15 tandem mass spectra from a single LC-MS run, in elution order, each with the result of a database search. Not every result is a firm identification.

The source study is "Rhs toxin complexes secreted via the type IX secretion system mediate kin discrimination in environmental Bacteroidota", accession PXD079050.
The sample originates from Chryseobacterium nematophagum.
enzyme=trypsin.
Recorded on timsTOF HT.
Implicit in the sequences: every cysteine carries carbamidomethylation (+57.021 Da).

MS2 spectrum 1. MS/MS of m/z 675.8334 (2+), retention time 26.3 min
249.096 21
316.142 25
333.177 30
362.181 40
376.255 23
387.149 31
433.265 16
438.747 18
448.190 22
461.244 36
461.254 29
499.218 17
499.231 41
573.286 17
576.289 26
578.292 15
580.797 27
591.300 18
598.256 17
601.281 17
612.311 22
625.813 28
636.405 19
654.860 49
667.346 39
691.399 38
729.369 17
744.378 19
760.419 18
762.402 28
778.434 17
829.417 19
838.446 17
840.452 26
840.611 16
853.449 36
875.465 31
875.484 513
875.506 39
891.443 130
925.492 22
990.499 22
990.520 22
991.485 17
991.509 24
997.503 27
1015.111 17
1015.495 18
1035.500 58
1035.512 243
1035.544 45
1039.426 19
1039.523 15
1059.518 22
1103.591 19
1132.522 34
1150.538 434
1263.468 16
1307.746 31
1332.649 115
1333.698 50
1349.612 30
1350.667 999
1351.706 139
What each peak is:
mz,ion
376.255,y3 +TKK
691.399,y6 +SDI
778.434,y7 +S
875.484,y8 +P
1035.512,y9 +C
1150.538,y10 +D
760.419,y7-H2O
1132.522,y10-H2O
387.149,PSSD internal
601.281,PSSDIT internal
Shortlist: {"TVDCPSSDITKK": "99%"}

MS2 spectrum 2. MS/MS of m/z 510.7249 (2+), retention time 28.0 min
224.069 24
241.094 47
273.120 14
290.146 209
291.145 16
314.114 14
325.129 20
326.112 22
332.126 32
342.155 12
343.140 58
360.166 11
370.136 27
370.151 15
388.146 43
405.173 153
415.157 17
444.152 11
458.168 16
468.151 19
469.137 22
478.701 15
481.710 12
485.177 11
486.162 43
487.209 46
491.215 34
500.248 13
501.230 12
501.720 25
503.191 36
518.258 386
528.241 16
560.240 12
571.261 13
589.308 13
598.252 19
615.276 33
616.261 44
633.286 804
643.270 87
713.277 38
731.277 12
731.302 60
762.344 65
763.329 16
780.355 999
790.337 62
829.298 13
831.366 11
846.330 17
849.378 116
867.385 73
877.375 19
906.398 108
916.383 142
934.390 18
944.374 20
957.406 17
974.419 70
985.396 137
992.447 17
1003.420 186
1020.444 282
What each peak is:
mz,ion
290.146,y2 +DR
405.173,y3 +D
518.258,y4 +I
633.286,y5 +D
780.355,y6 +F
849.378,y7 +S[Dehydrated]
906.398,y8 +G
241.094,b3 +NGS[Dehydrated]
503.191,b5 +FD
731.302,b7 +ID
846.330,b8 +D
273.120,y2-NH3
388.146,y3-NH3
500.248,y4-H2O
501.230,y4-NH3
615.276,y5-H2O
762.344,y6-H2O
763.329,y6-NH3
831.366,y7-H2O
224.069,b3-NH3
370.151,b4-H2O
485.177,b5-H2O
486.162,b5-NH3
829.298,b8-NH3
501.720,precursor-H2O(2+)
1020.444,precursor
314.114,S[Dehydrated]FD-H2O internal
332.126,S[Dehydrated]FD internal
491.215,FDID internal
Shortlist: {"NGS[Dehydrated]FDIDDR": "90%"}

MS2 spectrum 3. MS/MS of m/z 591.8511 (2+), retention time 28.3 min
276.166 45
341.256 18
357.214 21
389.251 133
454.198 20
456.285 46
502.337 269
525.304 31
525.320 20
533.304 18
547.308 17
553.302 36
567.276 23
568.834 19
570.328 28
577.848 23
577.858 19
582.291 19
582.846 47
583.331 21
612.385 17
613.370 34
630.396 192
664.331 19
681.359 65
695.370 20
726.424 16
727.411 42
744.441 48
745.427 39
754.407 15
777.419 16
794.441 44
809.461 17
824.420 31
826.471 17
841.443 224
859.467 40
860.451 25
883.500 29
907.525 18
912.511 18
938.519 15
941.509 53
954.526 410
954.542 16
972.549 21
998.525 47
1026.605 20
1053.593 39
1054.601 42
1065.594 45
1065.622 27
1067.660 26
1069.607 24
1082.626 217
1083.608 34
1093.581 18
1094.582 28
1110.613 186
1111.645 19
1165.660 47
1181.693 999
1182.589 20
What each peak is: no assignments
Shortlist: no reliable match

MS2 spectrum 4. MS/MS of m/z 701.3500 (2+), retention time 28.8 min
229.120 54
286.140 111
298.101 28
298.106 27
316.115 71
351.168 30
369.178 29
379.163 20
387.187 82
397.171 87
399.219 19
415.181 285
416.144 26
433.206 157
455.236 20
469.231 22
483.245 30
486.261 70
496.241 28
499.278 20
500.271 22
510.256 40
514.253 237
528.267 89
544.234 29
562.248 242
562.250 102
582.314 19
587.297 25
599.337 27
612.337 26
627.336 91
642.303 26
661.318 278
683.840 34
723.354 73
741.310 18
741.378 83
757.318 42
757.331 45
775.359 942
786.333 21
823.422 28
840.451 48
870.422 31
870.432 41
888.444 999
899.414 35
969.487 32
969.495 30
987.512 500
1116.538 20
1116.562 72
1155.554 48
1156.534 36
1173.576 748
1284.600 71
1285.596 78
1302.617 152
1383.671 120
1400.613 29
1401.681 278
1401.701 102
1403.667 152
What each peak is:
mz,ion
433.206,y4
562.248,y5 +E
661.318,y6 +V
775.359,y7 +N
888.444,y8 +I
987.512,y9 +V
1116.562,y10 +Q[Deamidated]
1173.576,y11 +G
587.297,y11(2+)
1302.617,y12 +E
229.120,b2 +VE
286.140,b3 +G
415.181,b4 +Q[Deamidated]
514.253,b5 +V
627.336,b6 +I
741.378,b7 +N
840.451,b8 +V
969.487,b9 +E
544.234,y5-H2O
870.432,y8-H2O
969.495,y9-H2O
1155.554,y11-H2O
1284.600,y12-H2O
1285.596,y12-NH3
397.171,b4-H2O
496.241,b5-H2O
823.422,b8-NH3
387.187,a4
599.337,a6
1401.681,precursor
298.106,EGQ[Deamidated]-H2O internal
316.115,EGQ[Deamidated] internal
416.144,EGND internal
Shortlist: {"VEGQ[Deamidated]VINVEGNDK": "99%"}

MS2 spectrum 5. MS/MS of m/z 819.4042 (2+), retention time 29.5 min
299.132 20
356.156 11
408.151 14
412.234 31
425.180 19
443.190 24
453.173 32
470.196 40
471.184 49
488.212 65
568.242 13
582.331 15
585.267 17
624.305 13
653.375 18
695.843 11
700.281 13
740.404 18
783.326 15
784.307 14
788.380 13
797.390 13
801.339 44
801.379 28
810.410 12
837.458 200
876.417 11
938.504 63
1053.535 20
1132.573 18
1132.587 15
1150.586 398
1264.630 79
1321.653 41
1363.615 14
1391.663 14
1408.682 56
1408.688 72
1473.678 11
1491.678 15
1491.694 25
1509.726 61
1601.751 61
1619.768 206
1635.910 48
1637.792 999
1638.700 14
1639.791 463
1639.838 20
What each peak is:
mz,ion
412.234,y4
582.331,y6 +GI
653.375,y7 +A
740.404,y8 +S
837.458,y9 +P
938.504,y10 +T
1053.535,y11 +D
1150.586,y12 +P
1264.630,y13 +N
1321.653,y14 +G
1408.682,y15 +S
1509.726,y16 +T
488.212,b6
585.267,b7 +P
700.281,b8 +D
801.339,b9 +T
1363.615,b15
1491.678,b17 +GA
1132.573,y12-H2O
624.305,y13-NH3(2+)
1391.663,y15-NH3
695.843,y15-H2O(2+)
299.132,b4-H2O
356.156,b5-H2O
470.196,b6-H2O
471.184,b6-NH3
568.242,b7-NH3
783.326,b9-H2O
784.307,b9-NH3
1473.678,b17-H2O
1637.792,precursor
Shortlist: {"GATSGNPDTPSAGIHGAK": "99%"}

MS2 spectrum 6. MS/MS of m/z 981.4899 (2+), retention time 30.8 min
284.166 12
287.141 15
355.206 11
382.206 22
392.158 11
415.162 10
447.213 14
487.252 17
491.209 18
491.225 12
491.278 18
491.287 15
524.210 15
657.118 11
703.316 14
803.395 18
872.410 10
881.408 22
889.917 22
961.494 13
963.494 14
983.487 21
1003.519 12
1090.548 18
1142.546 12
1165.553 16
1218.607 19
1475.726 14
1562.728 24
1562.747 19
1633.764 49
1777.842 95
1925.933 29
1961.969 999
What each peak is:
mz,ion
1475.726,y12
1562.747,y13 +S
1633.764,y14 +A
961.494,b9
1090.548,b10 +E
382.206,b4-NH3
Shortlist: {"AQKASQLSFEKYCSVSK with an M+1 precursor": "60%", "AQ[Deamidated]KASQLSFEKYCSVSK": "20%"}

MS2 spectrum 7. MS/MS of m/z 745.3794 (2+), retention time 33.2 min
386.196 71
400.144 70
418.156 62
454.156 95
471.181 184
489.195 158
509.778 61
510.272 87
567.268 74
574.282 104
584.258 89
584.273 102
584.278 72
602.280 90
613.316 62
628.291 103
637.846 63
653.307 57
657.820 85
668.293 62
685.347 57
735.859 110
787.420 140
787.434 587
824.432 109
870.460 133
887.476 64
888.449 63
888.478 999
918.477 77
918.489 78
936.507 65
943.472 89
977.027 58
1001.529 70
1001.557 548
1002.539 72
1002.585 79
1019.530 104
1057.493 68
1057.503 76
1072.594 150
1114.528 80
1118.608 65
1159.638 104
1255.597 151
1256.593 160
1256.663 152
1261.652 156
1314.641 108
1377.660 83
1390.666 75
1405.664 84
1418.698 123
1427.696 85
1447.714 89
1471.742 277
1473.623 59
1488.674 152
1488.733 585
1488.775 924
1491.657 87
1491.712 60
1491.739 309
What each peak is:
mz,ion
787.434,y7
888.478,y8 +T
1001.557,y9 +L
1072.594,y10 +A
1159.638,y11 +S
418.156,b4
489.195,b5 +A
602.280,b6 +L
870.460,y8-H2O
1256.663,y12-NH3
400.144,b4-H2O
471.181,b5-H2O
584.273,b6-H2O
574.282,a6
Shortlist: {"SQ[Deamidated]NSALTGENNLLK": "75%", "SQN[Deamidated]SALTGENNLLK": "10%"}

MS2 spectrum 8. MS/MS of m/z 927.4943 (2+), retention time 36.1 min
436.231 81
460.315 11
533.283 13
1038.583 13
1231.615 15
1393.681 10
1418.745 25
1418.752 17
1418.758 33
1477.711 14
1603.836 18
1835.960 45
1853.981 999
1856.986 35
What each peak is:
mz,ion
460.315,y4
1038.583,y10
1418.752,y14
1603.836,y16 +AN
436.231,b4
533.283,b5 +P
1231.615,b13
1477.711,b15-H2O
1853.981,precursor
Shortlist: {"HIANPPADGSSIAYTLVK": "90%"}

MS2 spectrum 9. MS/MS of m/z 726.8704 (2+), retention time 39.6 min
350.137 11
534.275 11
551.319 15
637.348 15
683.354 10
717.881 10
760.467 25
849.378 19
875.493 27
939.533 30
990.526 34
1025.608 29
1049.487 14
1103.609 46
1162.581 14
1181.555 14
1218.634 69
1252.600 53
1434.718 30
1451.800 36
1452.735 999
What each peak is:
mz,ion
760.467,y7
875.493,y8 +D
990.526,y9 +D
1103.609,y10 +I
1218.634,y11 +D
683.354,y12(2+) +F
350.137,b3 +SFD
849.378,b7
1049.487,b9 +IS
1162.581,b10 +L
1452.735,precursor
Shortlist: {"SFDIDDRISLGSK": "99%"}

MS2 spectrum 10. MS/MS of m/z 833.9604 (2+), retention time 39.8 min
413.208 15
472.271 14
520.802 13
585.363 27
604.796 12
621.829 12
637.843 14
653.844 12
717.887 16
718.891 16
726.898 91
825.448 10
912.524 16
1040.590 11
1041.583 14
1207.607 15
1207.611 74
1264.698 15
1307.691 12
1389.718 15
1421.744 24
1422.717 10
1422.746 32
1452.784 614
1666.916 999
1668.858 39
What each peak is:
mz,ion
585.363,y5
912.524,y8 +GRN
1040.590,y9 +Q
520.802,y9(2+)
621.829,y11(2+) +SD
1452.784,y13 +PI
726.898,y13(2+)
1421.744,b13
717.887,y13-H2O(2+)
637.843,b12-H2O(2+)
825.448,precursor-NH3(2+)
1666.916,precursor
413.208,PISD internal
1422.746,b13 13C
Shortlist: {"TIPISDQGRNPIEVK": "90%"}

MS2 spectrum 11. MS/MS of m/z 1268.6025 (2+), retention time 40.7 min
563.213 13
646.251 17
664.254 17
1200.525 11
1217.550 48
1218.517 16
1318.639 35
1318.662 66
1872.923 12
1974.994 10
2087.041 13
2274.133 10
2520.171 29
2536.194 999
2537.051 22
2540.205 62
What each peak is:
mz,ion
1318.662,y13
1872.923,y19
563.213,b5
664.254,b6 +T
1218.517,b12
646.251,b6-H2O
1200.525,b12-H2O
Shortlist: {"TCSVN[Deamidated]TPTGN[Deamidated]AIPTANAGADYTIPK": "50%"}

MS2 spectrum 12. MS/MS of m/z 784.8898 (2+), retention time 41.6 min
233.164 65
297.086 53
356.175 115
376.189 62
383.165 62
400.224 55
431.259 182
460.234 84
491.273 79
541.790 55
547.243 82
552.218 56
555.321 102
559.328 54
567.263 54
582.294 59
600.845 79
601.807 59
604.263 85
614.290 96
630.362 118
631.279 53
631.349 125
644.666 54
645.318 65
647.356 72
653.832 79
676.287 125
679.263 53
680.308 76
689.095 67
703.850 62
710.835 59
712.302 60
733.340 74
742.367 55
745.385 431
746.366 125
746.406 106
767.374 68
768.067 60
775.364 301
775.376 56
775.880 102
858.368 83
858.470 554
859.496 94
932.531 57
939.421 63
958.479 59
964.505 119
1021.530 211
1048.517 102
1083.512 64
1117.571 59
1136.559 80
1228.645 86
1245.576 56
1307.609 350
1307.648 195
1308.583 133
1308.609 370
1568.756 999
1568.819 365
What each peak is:
mz,ion
431.259,y4
559.328,y5 +Q
630.362,y6 +A
745.385,y7 +D
858.470,y8 +L
1021.530,y9 +Y
1136.559,y10 +N[Deamidated]
1308.609,y12 +DG
376.189,b3 +FLD
939.421,b8
233.164,a2
775.880,precursor-H2O(2+)
1568.756,precursor
Shortlist: {"FLDGN[Deamidated]YLDAQGNIK": "95%", "FLDGNYLDAQGNIK with an M+1 precursor": "5%"}

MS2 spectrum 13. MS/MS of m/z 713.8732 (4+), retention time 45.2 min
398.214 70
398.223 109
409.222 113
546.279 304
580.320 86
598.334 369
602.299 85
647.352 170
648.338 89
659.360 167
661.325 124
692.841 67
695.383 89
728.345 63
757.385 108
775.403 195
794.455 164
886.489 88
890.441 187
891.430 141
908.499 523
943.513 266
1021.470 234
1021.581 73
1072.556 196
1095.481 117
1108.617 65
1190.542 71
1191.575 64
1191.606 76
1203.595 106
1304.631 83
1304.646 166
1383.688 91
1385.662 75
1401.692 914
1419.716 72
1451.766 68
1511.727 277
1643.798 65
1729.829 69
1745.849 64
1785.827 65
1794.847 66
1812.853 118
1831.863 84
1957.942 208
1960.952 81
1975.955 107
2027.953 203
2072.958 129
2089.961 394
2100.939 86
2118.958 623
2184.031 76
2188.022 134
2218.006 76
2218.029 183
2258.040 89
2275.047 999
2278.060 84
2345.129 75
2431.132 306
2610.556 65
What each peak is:
mz,ion
409.222,y3 +AYR
546.279,y4 +H
659.360,y5 +I
886.489,y7 +NI
943.513,y8 +G
1072.556,y9 +Q[Deamidated]
1203.595,y10 +M
602.299,y10(2+)
1304.646,y11 +T
1401.692,y12 +P
1643.798,y14 +NQ
1831.863,y16 +ST
398.223,b3 +FIH
598.334,b5 +VT
695.383,b6 +P
794.455,b7 +V
908.499,b8 +N
1021.581,b9 +L
1108.617,b10 +S
1451.766,b13 +TNQ
1383.688,y12-H2O
692.841,y12-NH3(2+)
1511.727,y13-H2O
580.320,b5-H2O
Shortlist: {"FIHVTPVNLSTNQPTMQ[Deamidated]GNIIHAYR": "99%"}

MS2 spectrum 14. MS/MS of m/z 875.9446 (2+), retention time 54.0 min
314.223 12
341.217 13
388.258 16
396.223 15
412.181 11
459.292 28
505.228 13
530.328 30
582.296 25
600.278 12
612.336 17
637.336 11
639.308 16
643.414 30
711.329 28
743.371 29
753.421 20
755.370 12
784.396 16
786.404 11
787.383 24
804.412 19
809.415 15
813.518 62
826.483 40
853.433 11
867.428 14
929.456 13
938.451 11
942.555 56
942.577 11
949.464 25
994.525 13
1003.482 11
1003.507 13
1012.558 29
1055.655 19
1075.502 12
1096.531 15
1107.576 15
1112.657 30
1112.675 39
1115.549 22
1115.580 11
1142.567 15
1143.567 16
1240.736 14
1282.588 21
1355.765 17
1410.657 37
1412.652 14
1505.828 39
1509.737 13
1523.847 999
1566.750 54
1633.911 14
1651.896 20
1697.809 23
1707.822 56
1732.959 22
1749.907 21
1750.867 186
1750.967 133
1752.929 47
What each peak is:
mz,ion
505.228,y4
804.412,y7 +SLV
1282.588,y11
1410.657,y13 +GA
1509.737,y14 +V
755.370,y14(2+)
1566.750,y15 +G
341.217,b4
637.336,b8
784.396,b9 +F
786.404,y7-H2O
787.383,y7-NH3
949.464,y8-H2O
1096.531,y9-H2O
929.456,b10-H2O
867.428,precursor-NH3(2+)
1750.867,precursor
Shortlist: {"ALGVGAD[Dehydrated]AFYSLVDNEK": "25%"}

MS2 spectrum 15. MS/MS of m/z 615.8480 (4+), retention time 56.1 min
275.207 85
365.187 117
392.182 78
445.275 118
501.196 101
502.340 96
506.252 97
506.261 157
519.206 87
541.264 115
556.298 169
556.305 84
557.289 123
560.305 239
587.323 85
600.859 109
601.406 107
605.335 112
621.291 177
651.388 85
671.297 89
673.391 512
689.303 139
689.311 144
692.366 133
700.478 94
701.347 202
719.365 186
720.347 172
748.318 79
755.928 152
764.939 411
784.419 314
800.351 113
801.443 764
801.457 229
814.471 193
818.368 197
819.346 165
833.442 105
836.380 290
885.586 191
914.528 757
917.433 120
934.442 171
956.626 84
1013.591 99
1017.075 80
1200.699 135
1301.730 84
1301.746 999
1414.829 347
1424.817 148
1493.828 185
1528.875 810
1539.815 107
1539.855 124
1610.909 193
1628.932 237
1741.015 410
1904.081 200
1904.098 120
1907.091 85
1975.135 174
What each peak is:
mz,ion
275.207,y2 +KK
502.340,y4 +LN
601.406,y5 +V
700.478,y6 +V
885.586,y8 +GK
956.626,y9 +A
1200.699,y11 +DE
600.859,y11(2+)
1301.746,y12 +T
1414.829,y13 +I
1528.875,y14 +N
764.939,y14(2+)
814.471,y15(2+) +V
1741.015,y16 +L
1904.081,y17 +Y
1975.135,y18 +A
557.289,b6
720.347,b7 +Y
833.442,b8 +L
755.928,y14-H2O(2+)
1610.909,y15-NH3
692.366,a7
Shortlist: {"N[Deamidated]LVTGAYLVNITDEAGKVVLNKK": "55%"}